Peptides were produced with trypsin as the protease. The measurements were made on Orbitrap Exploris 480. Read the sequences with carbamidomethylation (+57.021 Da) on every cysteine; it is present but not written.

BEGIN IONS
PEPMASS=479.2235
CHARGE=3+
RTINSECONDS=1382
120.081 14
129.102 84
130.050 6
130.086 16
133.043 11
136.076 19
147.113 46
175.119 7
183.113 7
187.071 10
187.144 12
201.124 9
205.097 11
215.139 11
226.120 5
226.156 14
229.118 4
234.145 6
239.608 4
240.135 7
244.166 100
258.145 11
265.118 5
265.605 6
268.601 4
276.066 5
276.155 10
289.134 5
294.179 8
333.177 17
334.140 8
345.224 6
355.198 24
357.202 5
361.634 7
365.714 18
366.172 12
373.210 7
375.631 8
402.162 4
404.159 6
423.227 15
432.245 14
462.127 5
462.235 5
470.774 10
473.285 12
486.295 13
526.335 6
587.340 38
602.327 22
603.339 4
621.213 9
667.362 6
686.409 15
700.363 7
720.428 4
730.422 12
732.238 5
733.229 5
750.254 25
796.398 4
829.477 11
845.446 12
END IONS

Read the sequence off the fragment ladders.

The uncharged mass of the precursor at m/z 479.2235 (3+) is 1434.649 Da.

For the y series, read from the C-terminus and start from water plus a proton (19.018):
y1 147.113: +128.095 = K
y2 244.166: +97.053 = P
y3 373.210: +129.044 = E
y4 486.295: +113.085 = L/I
y5 587.340: +101.045 = T
y6 686.409: +99.069 = V
Subtract the last y ion from the whole peptide (MH+): 749.25 = an unassigned stretch

Reading the b ions from the N-terminus, with a proton (1.007) as the start:
b2 289.134: +288.127 = a mass that would fit C(+57.02) + K
b3 404.159: +115.025 = D
b5 621.213: +217.054 = a mass that would fit C(+57.02) + G
b6 750.254: +129.041 = E

Result: [288.127]D[217.054]EVTLEPK, incomplete where a mass is shown. Leu and Ile weigh the same, so both are written L.

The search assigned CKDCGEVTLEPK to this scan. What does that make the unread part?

C(cam)K weighs 288.126, for the gap of 288.127.
C(cam)G weighs 217.052, for the gap of 217.054.
The peptide's calculated mass is 1434.648 Da.

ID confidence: almost certain
Fragment annotation: 244.166 -> y2+, 129.102 -> y1-H2O+, 147.113 -> y1+, 587.340 -> y5+, 750.254 -> b6+, 355.198 -> y3-H2O+, 130.086 -> y1-NH3+, 686.409 -> y6+, 226.156 -> y2-H2O+, 486.295 -> y4+, 187.144 -> internal TL-CO, 215.139 -> internal TL, 133.043 -> a1+, 187.071 -> internal GE, 621.213 -> b5+, 201.124 -> internal VT, 375.631 -> b6++, 183.113 -> internal VT-H2O, 373.210 -> y3+, 404.159 -> b3+, 732.238 -> b6-H2O+, 462.127 -> internal DCGE, 276.066 -> internal DC, 289.134 -> b2+, 733.229 -> b6-NH3+, 229.118 -> internal EV